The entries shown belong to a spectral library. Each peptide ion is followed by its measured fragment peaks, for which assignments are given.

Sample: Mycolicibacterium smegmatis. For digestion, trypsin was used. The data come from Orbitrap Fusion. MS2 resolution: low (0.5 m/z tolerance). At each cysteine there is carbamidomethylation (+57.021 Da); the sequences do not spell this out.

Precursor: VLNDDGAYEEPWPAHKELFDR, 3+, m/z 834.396
129.12 357
130.04 271
136.08 422 imm(Y)
175.14 702 y1+
183.15 584
185.23 958 a2+
200.13 304
211.97 292
213.02 530 b2+
227.04 284
228.16 257
230.03 423
244.12 299
272.10 431
284.10 255
298.15 255
327.12 282 b3+
339.23 510
342.12 309
390.14 277
402.17 265
440.27 285
456.03 359
473.21 266
506.16 255
511.55 355
524.25 273
527.29 828
556.05 265
556.98 817 y9++ or b5+
585.78 249
589.94 329
598.46 567
607.86 363
614.50 260
659.68 417
681.64 330
698.77 999 y11++
703.89 305
712.54 622
741.35 463
746.86 301
754.26 323
755.99 268
763.33 258 y12++
799.53 350
812.48 545
857.32 299
879.61 258
909.26 621 y14++
913.48 700
940.77 307
944.68 294 y15++ or y7+
960.20 296 b9-NH3+
984.50 862
985.52 287
1004.57 254
1030.45 393 y17++
1058.52 252
1085.64 736
1086.53 316
1088.21 333 y18++
1112.60 608 y9+
1213.72 495
P(correct): 0.99

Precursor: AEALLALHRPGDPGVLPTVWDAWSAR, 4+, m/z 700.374
129.16 263
130.14 313
132.08 184
143.09 134
155.01 156
159.06 999 imm(W)
160.02 158
170.00 147
171.10 182
173.10 267 a2+
175.20 421 y1+
181.13 279
183.20 149
185.21 195
187.10 209
199.18 174
201.09 422 b2+
209.16 527
226.19 158
229.09 187
237.09 436
246.13 140 y2+
258.06 150
272.15 407 b3+
285.09 153
286.16 147
316.18 156 y3-NH3+
327.15 128
329.19 135
333.23 270 y3+
366.24 126
369.15 144
385.19 275 b4+
428.19 168
430.59 128
437.45 133
503.34 147
519.29 359 y4+
522.75 139
543.42 126
569.33 132 b6+
590.36 689 y5+
591.28 258 y5+ isotope
592.12 132
601.28 127
602.33 128
623.14 406 b12++
664.38 149 b7-H2O+
705.39 574 y6+
706.36 207 y6+ isotope
735.64 267
736.37 158
747.48 145
749.58 431 b15++
750.38 220
806.44 260 b16++
872.50 339
873.53 240
891.41 476 y7+
892.39 262 y7+ isotope
901.36 135
1009.59 181
1244.66 210 b12+
1245.70 152 b12+ isotope
P(correct): 0.99

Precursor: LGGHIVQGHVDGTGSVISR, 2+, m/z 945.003
167.09 67
175.13 239 y1+
195.12 85
251.14 60
252.15 85
262.13 109 y2+
308.19 63
337.23 467 a4+
365.25 999 b4+
366.23 105 b4+ isotope
375.26 85 y3+
400.27 138
401.27 107
450.30 623 a5+ or b9++
451.33 73
460.32 83 b5-H2O+
464.28 141
478.24 810 b5+
479.29 105 b5+ isotope
535.39 58
549.46 164 a6+
577.34 435 b6+
578.37 74 b6+ isotope
592.38 76
618.30 99 y6+
677.35 57 a7+
693.52 65
699.27 105
702.41 331 y7-NH3+
703.06 354
703.96 302
705.46 224 b7+
706.53 118
762.59 140 b8+
763.39 107
776.49 752 y8+
777.47 151 y8+ isotope
830.50 70
831.50 169 y16++
837.48 90
860.05 167 y17++
871.58 70 a9+
888.62 171 y18++
891.50 332 y9+
899.47 170 b9+
927.25 105
936.29 389 precursor-H2O++
937.22 63
990.55 290 y10+
991.53 76 y10+ isotope
998.56 98 b10+
1113.66 124 b11+
1127.62 261 y11+
1128.60 83 y11+ isotope
1184.67 639 y12+
1185.61 226 y12+ isotope
1294.71 79 y13-H2O+
1295.67 184 y13-NH3+
1296.60 63 y13-NH3+ isotope
1312.70 470 y13+
1313.71 162 y13+ isotope
1411.75 313 y14+
1412.77 121 y14+ isotope
1428.73 116
P(correct): 0.99

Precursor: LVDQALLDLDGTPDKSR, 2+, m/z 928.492
175.10 419 y1+
185.19 445 a2+
199.18 177
200.17 188
201.14 218
213.17 386 b2+
244.09 636
262.02 165 y2+
284.14 182
298.22 279
302.05 326
312.14 256
315.15 788
340.17 358
345.10 237
357.24 259
390.25 728 y3+
411.26 432
413.33 210
414.31 240
428.19 568
439.14 216 b4-NH3+
441.08 184
456.24 222 b4+
482.37 191
499.45 215
510.31 232 b5-NH3+
524.41 256
527.28 594 b5+
541.20 223
600.27 165
602.37 737 y5+
640.43 212 b6+
668.32 896
669.30 178
687.18 168
704.96 177
753.56 194 b7+
755.75 195
760.48 895 y7+
761.59 216 y7+ isotope
764.89 167 y14++
795.81 224
822.53 188 y15++
850.11 209
854.48 408
875.43 294 y8+
919.83 270 precursor-H2O++
926.41 250
953.42 187
988.56 817 y9+
989.57 191 y9+ isotope
1002.25 194
1021.24 250
1041.51 178
1103.61 999 y10+
1104.51 165 y10+ isotope
1141.70 358
1151.75 169
1198.64 185 y11-H2O+
1216.60 927 y11+
1217.68 390 y11+ isotope
1329.76 537 y12+
1400.77 177 y13+
P(correct): 0.99

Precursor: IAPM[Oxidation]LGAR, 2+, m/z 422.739
129.09 363
130.17 381
132.16 155
135.14 180
136.01 247
141.05 146
143.19 139
147.04 175
152.00 116
153.11 224
157.08 432 a2+ or y1-H2O+
158.07 300
159.12 400
169.04 130
170.07 147
171.10 175
173.06 246
174.06 114
175.18 737 y1+
181.09 180
183.13 121
185.08 236 b2+
186.18 285
187.14 138
201.14 148
213.36 136
215.16 144
226.19 108
228.10 99
229.09 121
232.20 154
239.25 131
241.20 149
242.12 116
243.11 188
245.06 328
246.17 192 y2+
257.18 167
298.88 655
303.19 314 y3+
310.15 128
330.72 766 y6++
342.28 117
359.35 99
360.33 120
370.19 105
397.21 114
416.25 672 y4+
417.25 201 y4+ isotope
444.22 427
449.61 116
472.34 283
499.29 750
500.26 159
559.28 103
563.34 447 y5+
564.30 119 y5+ isotope
596.34 999
597.36 222
608.33 120
629.32 125
660.32 382 y6+
661.15 172 y6+ isotope
667.29 99
P(correct): 0.99